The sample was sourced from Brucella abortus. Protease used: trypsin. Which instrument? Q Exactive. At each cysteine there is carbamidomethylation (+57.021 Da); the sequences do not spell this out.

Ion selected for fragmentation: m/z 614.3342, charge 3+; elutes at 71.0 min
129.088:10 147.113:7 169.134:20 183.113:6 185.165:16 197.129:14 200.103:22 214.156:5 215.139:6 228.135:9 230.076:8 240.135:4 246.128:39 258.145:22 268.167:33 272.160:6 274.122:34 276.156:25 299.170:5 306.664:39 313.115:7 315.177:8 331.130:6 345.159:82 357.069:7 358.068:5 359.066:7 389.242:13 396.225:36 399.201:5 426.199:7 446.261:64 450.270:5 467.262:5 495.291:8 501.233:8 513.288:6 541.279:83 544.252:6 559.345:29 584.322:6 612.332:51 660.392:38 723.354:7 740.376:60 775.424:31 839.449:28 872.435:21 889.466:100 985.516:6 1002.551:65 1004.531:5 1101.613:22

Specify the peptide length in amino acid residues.
Residue count: 17.

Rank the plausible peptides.
CLAPVAQVLNDTIGIEK
Match confidence: 0.99

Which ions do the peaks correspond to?
147.113,y(1)
169.134,internal PV-CO
197.129,internal PV
200.103,internal AQ
215.139,internal TI
228.135,internal QV
230.076,internal ND
246.128,a(2)
258.145,y(2)-H2O
268.167,internal APV
272.160,internal TIG
274.122,b(2)
276.156,y(2)
299.170,internal VAQ
345.159,b(3)
389.242,y(3)
396.225,internal PVAQ
446.261,y(4)
495.291,internal PVAQV
513.288,a(5)
541.279,b(5)
559.345,y(5)
660.392,y(6)
723.354,b(7)-NH3
740.376,b(7)
775.424,y(7)
839.449,b(8)
872.435,y(8)-NH3
889.466,y(8)
985.516,y(9)-NH3
1002.551,y(9)
1101.613,y(10)

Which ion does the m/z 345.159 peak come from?
Ion: b(3). m/z: 345.159. Corresponds to the first 3 residues (CLA), charge 1+.

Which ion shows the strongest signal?
The peak at m/z 889.466 belongs to y(8), i.e. the last 8 residues (NDTIGIEK), charge 1+.